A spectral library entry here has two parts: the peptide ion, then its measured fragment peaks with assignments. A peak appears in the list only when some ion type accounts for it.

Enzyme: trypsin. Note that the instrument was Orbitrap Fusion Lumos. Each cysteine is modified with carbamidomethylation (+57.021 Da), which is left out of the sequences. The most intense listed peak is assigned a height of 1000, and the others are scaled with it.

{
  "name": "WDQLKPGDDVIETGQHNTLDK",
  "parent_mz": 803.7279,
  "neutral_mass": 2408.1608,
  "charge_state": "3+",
  "peak_list": [[101.07, 202, "imm Q"], [110.07, 85, "imm H"], [129.10, 416, "y1-H2O"], [130.09, 127, "y1-NH3"], [147.11, 198, "y1"], [159.09, 506, "imm W"], [214.16, 78, "int. QL-CO"], [242.15, 51, "int. QL"], [242.19, 86, "int. LK"], [243.13, 58, "int. IE"], [244.09, 203, "int. DQ"], [252.11, 46, "int. HN"], [262.14, 283, "y2"], [270.11, 96, "int. PGD"], [302.11, 234, "b2"], [357.18, 114, "int. DQL"], [375.22, 86, "y3"], [385.13, 451, "int. PGDD"], [402.17, 50, "a3"], [413.15, 216, "b3-NH3"], [430.17, 678, "b3"], [476.27, 117, "y4"], [484.20, 339, "int. PGDDV"], [515.26, 114, "a4"], [526.23, 97, "b4-NH3"], [543.26, 257, "b4"], [562.77, 76, "y10-H2O²⁺"], [571.77, 54, "y10²⁺"], [590.31, 280, "y5"], [597.29, 142, "int. PGDDVI"], [654.33, 94, "b5-NH3"], [671.35, 77, "b5"], [709.36, 83, "y6-H2O"], [727.37, 518, "y6"], [837.41, 58, "y7-H2O"], [838.40, 78, "y7-NH3"], [855.43, 98, "y7"], [912.45, 636, "y8"], [995.49, 53, "y9-H2O"], [1013.50, 936, "y9"], [1038.45, 344, "b9-NH3"], [1046.03, 43, "y19-NH3²⁺"], [1055.48, 533, "b9"], [1124.53, 416, "y10-H2O"], [1126.55, 145, "a10"], [1137.52, 83, "b10-NH3"], [1142.54, 686, "y10"], [1154.55, 59, "b10"], [1237.61, 106, "y11-H2O"], [1255.62, 545, "y11"], [1267.62, 76, "b11"], [1469.71, 76, "y13"], [1641.77, 62, "y15"], [1720.81, 286, "y16-H2O"], [1738.82, 1000, "y16"], [1849.90, 92, "y17-NH3"], [1866.92, 366, "y17"], [1980.00, 71, "y18"], [2091.04, 43, "y19-NH3"], [2223.08, 74, "y20"]]
}
Confidence: 99%

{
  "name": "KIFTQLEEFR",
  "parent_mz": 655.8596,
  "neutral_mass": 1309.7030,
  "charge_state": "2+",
  "peak_list": [[101.07, 11, "imm Q"], [101.11, 36, "a1"], [120.08, 38, "imm F"], [158.09, 11, "y1-NH3"], [175.12, 55, "y1"], [214.19, 40, "a2"], [224.18, 38, "b2-H2O"], [225.16, 25, "b2-NH3"], [230.11, 11, "int. TQ"], [233.16, 15, "int. IF-CO"], [242.19, 45, "b2"], [261.16, 11, "int. IF"], [305.16, 14, "y2-NH3"], [322.19, 139, "y2"], [361.26, 36, "a3"], [371.24, 27, "b3-H2O"], [372.23, 11, "b3-NH3"], [377.18, 15, "int. FTQ"], [389.25, 22, "b3"], [451.23, 43, "y3"], [526.26, 16, "y8-H2O²⁺"], [580.27, 70, "y4"], [646.86, 19, "prec-H2O²⁺"], [647.35, 39, "prec-NH3²⁺"], [693.36, 135, "y5"], [803.40, 16, "y6-H2O"], [804.39, 37, "y6-NH3"], [821.41, 145, "y6"], [922.46, 327, "y7"], [989.53, 14, "b8"], [1051.52, 29, "y8-H2O"], [1052.50, 26, "y8-NH3"], [1069.53, 1000, "y8"], [1182.61, 294, "y9"]]
}
Confidence: 99%

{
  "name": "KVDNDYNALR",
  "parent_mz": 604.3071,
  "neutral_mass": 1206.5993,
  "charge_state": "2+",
  "peak_list": [[101.11, 43, "a1"], [158.09, 15, "y1-NH3"], [175.12, 127, "y1"], [200.18, 31, "a2"], [210.16, 32, "b2-H2O"], [211.14, 27, "b2-NH3"], [228.17, 52, "b2"], [271.18, 11, "y2-NH3"], [288.20, 24, "y2"], [325.19, 17, "b3-H2O"], [326.17, 16, "b3-NH3"], [343.20, 71, "b3"], [345.10, 15, "int. DND"], [359.24, 34, "y3"], [440.21, 12, "b4-NH3"], [456.26, 19, "y4-NH3"], [473.28, 61, "y4"], [555.24, 24, "b5-NH3"], [572.27, 34, "b5"], [595.30, 15, "prec-H2O²⁺"], [619.32, 10, "y5-NH3"], [636.35, 322, "y5"], [751.37, 128, "y6"], [848.38, 50, "y7-NH3"], [865.41, 340, "y7"], [920.41, 26, "b8"], [962.43, 13, "y8-H2O"], [963.41, 77, "y8-NH3"], [980.44, 1000, "y8"], [1033.49, 16, "b9"], [1062.48, 32, "y9-NH3"], [1079.51, 539, "y9"], [1207.61, 824, "prec"]]
}
Confidence: 99%